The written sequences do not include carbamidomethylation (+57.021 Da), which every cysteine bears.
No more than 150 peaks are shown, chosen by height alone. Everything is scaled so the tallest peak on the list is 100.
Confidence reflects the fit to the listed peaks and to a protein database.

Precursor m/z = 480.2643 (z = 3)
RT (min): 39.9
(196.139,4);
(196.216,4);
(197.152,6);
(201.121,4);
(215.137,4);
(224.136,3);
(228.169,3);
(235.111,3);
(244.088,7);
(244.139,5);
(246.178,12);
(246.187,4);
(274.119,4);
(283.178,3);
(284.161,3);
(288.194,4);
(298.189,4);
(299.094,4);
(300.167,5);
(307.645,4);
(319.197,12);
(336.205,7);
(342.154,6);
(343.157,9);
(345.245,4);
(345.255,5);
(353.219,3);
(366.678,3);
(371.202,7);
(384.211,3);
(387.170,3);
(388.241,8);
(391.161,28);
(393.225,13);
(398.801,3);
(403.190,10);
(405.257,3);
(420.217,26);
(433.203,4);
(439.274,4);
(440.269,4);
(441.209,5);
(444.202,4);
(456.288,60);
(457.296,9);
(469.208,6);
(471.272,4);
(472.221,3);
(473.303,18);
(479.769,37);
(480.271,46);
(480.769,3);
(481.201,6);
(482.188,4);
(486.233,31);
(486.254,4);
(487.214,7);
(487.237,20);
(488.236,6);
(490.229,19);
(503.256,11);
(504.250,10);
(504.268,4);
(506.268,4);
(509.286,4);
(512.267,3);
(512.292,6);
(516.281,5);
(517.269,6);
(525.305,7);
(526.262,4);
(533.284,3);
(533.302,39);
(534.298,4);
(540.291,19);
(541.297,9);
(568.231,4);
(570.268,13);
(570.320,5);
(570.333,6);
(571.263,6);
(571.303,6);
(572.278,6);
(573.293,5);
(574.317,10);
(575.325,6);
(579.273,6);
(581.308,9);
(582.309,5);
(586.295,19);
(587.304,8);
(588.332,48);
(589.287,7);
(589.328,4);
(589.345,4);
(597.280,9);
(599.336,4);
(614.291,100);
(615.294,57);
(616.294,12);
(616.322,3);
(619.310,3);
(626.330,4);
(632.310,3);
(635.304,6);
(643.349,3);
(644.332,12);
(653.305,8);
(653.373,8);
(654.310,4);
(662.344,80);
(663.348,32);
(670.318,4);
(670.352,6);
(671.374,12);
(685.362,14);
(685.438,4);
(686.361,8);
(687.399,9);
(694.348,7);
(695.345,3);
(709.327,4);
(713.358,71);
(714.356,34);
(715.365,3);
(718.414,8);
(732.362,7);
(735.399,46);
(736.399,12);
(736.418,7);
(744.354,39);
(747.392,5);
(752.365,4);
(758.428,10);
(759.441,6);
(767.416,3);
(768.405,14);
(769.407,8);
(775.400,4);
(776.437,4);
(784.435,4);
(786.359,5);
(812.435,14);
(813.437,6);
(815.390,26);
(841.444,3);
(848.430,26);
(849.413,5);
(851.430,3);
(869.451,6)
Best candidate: VVHGFLDTNPAIR (highly likely)
Mods: none
Explained intensity: 11%
Organism: Homo sapiens
Cleavage: one end was not made by the enzyme
Matched peaks: 456.288 is y4, 570.333 is y5, 671.374 is y6, 670.352 is y12++, 336.205 is b3, 393.225 is b4, 540.291 is b5, 653.373 is b6, 768.405 is b7, 869.451 is b8, 439.274 is y4-NH3, 851.430 is b8-H2O, 457.296 is y4 isotope, 541.297 is b5 isotope, 769.407 is b7 isotope

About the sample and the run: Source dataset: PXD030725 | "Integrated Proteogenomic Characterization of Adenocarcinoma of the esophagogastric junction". The sample material stems from Homo sapiens. Sample conditions: material: esophagogastric junction tissue. Enzyme: trypsin. Mass spectrometer used: autoflex.